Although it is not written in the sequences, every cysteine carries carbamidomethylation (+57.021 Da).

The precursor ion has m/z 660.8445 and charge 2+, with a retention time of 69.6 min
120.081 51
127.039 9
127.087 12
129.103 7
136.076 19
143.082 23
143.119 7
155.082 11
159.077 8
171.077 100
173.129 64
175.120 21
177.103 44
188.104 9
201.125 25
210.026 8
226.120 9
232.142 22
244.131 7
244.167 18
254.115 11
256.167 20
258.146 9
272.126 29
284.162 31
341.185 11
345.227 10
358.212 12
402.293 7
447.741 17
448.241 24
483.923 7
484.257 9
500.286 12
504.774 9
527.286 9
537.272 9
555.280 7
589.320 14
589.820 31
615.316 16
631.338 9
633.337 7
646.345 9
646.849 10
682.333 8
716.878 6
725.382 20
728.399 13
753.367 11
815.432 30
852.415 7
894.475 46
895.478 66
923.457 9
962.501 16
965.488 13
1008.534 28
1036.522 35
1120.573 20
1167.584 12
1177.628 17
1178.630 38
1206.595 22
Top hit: SLGTFSLDAANPK
Probability correct: 99%
Next best: none in contention
Calculated mass: 1319.6721 Da; Precursor mass error: +1.8 ppm; Intensity explained: 25%; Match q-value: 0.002; Protein's organism: Homo sapiens; Order not fixed by the main ion series: S1-L2, P12-K13
Annotation:
120.081  imm(F)
129.103  y1-H2O
173.129  a2
201.125  b2
244.167  y2
258.146  b3
341.185  b4-H2O
358.212  y3
500.286  y5
615.316  y6
728.399  y7
815.432  y8
962.501  y9
1120.573  y11

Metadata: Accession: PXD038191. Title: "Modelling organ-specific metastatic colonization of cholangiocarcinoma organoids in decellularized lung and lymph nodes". The sample material stems from Homo sapiens. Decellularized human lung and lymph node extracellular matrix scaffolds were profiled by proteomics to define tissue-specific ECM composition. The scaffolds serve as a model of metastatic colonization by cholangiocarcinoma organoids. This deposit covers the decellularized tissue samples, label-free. Recorded for this sample: material: decellularized lung tissue. Enzyme used for proteolysis: trypsin. Fragmentation was carried out by HCD, with Orbitrap Fusion Lumos as the instrument.